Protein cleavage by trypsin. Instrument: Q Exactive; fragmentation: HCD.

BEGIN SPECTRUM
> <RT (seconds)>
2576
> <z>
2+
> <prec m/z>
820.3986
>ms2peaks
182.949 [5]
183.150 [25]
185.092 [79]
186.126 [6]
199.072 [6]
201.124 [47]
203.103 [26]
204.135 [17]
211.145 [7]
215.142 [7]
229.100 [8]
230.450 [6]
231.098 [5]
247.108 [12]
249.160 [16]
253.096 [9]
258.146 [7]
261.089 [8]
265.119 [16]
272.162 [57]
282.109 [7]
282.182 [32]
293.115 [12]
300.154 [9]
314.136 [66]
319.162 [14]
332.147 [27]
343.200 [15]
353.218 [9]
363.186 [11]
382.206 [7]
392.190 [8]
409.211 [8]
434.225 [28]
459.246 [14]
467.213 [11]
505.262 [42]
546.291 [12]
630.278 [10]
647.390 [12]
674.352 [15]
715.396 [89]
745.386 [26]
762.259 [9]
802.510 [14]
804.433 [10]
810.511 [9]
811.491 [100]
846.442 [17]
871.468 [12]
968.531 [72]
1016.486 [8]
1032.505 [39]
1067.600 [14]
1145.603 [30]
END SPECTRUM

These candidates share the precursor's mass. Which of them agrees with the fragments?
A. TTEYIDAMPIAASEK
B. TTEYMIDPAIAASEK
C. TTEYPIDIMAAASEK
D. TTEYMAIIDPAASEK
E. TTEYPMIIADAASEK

Candidate A. Matched b and y ion counts: 10 for A, 6 for B, 6 for C, 6 for D and 7 for E.

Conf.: 0.99
Peak assignments:
363.186,y3
434.225,y4
505.262,y5
715.396,y7
846.442,y8
459.246,y9^2
1032.505,y10
1145.603,y11
203.103,b2
332.147,b3
258.146,y2-H2O
185.092,b2-H2O
314.136,b3-H2O
183.150,int(PI-CO)
211.145,int(PI)
229.100,int(MP)
231.098,int(TE)
265.119,int(EY-CO)
282.182,int(PIA)
293.115,int(EY)
300.154,int(IDA)
343.200,int(IAAS)
353.218,int(PIAA)